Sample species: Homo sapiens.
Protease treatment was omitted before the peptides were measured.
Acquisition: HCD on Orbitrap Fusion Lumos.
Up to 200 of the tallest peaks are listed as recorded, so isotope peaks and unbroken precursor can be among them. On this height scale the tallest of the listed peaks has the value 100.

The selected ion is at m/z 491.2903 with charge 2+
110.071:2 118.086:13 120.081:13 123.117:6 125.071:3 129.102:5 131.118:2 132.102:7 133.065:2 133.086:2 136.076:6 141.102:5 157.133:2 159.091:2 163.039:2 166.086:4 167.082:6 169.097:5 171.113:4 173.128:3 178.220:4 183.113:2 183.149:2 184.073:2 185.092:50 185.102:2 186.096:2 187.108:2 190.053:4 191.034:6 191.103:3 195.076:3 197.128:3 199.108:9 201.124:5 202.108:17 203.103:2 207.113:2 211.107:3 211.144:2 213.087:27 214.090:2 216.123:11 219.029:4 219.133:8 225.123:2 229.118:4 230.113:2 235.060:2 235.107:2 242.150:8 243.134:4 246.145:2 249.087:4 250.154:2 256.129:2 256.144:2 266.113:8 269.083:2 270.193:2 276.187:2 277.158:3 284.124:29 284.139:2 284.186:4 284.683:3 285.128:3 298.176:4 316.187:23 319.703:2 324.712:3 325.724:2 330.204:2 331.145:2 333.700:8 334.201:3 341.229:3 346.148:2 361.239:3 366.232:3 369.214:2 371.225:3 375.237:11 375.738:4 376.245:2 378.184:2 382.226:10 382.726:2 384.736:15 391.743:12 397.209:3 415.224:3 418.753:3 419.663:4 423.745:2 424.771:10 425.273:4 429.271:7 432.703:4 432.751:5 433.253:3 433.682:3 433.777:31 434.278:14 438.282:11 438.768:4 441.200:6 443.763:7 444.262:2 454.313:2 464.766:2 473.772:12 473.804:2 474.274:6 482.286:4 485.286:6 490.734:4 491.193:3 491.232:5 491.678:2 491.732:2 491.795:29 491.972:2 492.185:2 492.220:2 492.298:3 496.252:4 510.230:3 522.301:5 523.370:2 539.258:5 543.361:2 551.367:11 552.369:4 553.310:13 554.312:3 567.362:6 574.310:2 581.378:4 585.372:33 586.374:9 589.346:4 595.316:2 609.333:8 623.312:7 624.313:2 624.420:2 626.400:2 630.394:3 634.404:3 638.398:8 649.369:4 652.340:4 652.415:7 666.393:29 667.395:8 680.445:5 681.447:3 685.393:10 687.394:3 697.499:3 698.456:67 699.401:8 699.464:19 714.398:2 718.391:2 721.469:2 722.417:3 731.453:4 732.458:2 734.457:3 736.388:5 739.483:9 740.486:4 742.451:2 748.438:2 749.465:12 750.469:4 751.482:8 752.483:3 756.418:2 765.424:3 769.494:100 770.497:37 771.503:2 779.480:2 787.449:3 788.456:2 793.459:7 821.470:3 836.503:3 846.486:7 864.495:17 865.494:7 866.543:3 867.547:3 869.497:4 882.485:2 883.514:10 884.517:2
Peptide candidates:
  DPALRLPTV [confident, 99%]
PTMs: none
Molecular formula: C44H76N12O13
Calculated monoisotopic mass: 980.5655 Da
Intensity explained: 57%
Backbone bonds with an ion: 8 of 8
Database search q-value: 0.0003
Source protein: Alanine--glyoxylate aminotransferase (AGXT, P21549)
Residues: 313-321
Residues the ladder does not order: none
Fragment ions: 118.086 = y1; 141.102 = int(PA-CO); 169.097 = int(PA); 171.113 = int(PT-CO); 183.149 = int(LP-CO); 185.092 = a2; 186.096 = a2 iso1; 195.076 = b2-H2O; 199.108 = int(PT); 201.124 = y2-H2O; 211.144 = int(LP); 213.087 = b2; 214.090 = b2 iso1; 219.133 = y2; 256.129 = a3; 266.113 = b3-H2O; 270.193 = int(LR); 277.158 = b5++; 284.124 = b3; 284.186 = y5-H2O++; 298.176 = y3-H2O; 316.187 = y3; 333.700 = b6++; 334.201 = b6++ iso1; 341.229 = int(ALR); 369.214 = a4; 382.226 = b7++; 382.726 = b7++ iso1; 397.209 = b4; 423.745 = b8-H2O++; 424.771 = y8-H2O++; 425.273 = y8-H2O++ iso1; 429.271 = y4; 432.751 = b8++; 433.253 = b8++ iso1; 433.777 = y8++; 434.278 = y8++ iso1; 438.282 = int(PALR); 454.313 = int(ALRL); 482.286 = parent-H2O++; 551.367 = int(PALRL); 552.369 = int(PALRL) iso1; 553.310 = b5; 554.312 = b5 iso1; 567.362 = y5-H2O; 585.372 = y5; 586.374 = y5 iso1; 638.398 = a6; 649.369 = b6-NH3; 666.393 = b6; 667.395 = b6 iso1; 680.445 = y6-H2O; 681.447 = y6-H2O iso1; 698.456 = y6; 699.464 = y6 iso1; 751.482 = y7-H2O; 752.483 = y7-H2O iso1; 769.494 = y7; 770.497 = y7 iso1; 771.503 = y7 iso2; 836.503 = a8; 846.486 = b8-H2O; 864.495 = b8; 865.494 = b8 iso1; 866.543 = y8; 867.547 = y8 iso1